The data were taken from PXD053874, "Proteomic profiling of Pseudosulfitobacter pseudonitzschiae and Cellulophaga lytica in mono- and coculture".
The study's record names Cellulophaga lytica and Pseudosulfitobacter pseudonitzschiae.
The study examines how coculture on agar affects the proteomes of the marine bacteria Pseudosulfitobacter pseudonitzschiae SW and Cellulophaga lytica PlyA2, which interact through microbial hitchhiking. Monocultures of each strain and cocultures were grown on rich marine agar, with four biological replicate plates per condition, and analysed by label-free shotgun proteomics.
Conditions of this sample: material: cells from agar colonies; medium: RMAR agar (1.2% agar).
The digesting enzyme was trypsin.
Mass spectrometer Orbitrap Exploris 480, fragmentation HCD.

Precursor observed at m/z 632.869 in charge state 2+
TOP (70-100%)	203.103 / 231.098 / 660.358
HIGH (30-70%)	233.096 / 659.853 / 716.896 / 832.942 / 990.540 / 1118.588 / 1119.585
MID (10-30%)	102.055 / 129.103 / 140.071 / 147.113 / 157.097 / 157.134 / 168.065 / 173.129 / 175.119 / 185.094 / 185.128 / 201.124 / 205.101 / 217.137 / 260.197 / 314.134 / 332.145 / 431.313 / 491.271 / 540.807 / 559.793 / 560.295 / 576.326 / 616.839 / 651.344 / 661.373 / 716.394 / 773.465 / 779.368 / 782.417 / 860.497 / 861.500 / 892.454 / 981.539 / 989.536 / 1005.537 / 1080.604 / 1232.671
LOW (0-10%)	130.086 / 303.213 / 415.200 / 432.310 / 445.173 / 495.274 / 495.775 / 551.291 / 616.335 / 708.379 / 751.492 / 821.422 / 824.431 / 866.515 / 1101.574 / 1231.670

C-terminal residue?
Residue: lysine (K).

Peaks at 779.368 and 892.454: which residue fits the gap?
The spacing comes out at 113.086. That corresponds to leucine or isoleucine (L/I), residue mass 113.084.

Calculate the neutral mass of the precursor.
1263.723 Da. Working: subtract the proton mass 1.00728 from the m/z, then multiply by 2.

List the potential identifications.
LAVDDHQLILK - 99%

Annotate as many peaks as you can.
147.11 y1
260.20 y2
866.52 y7
981.54 y8
491.27 y8²⁺
1080.60 y9
540.81 y9²⁺
576.33 y10²⁺
185.13 b2
779.37 b7
892.45 b8
1005.54 b9
129.10 y1-H2O
130.09 y1-NH3
157.13 a2